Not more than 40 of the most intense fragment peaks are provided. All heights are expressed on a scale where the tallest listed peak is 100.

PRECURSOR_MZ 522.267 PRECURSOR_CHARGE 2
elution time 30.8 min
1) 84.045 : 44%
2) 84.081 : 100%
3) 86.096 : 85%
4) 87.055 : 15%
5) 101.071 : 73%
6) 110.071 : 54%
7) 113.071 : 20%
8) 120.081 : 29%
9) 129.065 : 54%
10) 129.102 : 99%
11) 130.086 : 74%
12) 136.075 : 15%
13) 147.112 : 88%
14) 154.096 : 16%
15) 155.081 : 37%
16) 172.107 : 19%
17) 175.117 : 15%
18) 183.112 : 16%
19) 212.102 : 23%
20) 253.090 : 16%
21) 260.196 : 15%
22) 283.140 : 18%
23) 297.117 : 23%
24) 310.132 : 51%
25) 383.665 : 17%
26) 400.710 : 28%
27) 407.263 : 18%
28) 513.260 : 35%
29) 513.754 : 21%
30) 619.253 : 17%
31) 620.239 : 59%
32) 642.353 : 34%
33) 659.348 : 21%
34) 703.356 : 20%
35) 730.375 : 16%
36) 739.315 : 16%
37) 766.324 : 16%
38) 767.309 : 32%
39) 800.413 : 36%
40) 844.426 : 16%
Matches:
- QANAHDFIK (secure)
Theoretical neutral mass: 1042.5196 Da
Matched intensity: 74%
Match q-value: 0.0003
Precursor neutral mass: 1042.519 Da
Residues whose order the peaks leave open: Q1-A2, N3-A4, H5-D6
Fragment ions:
147.11 y1+
260.20 y2+
407.26 y3+
659.35 y5+
844.43 y7+
129.10 y1-H2O+
130.09 y1-NH3+
297.12 b3-NH3+
619.25 b6-H2O+
620.24 b6-NH3+
310.13 b6-H2O++
766.32 b7-H2O+
767.31 b7-NH3+
383.67 b7-H2O++
101.07 a1+
172.11 a2+
513.26 p-H2O++
513.75 p-NH3++
253.09 int(HD)
84.05 imm. Q-NH3
84.08 imm. K-NH3
86.10 imm. L/I
87.06 imm. N
110.07 imm. H
120.08 imm. F

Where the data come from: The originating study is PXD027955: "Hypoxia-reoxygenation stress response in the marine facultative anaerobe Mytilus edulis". Biological source: Mytilus edulis. Recorded for this sample: material: digestive gland mitochondria; extract: phosphoprotein enrichment; treatment: normoxic control. Digestion protease: trypsin. Source instrument: Q Exactive.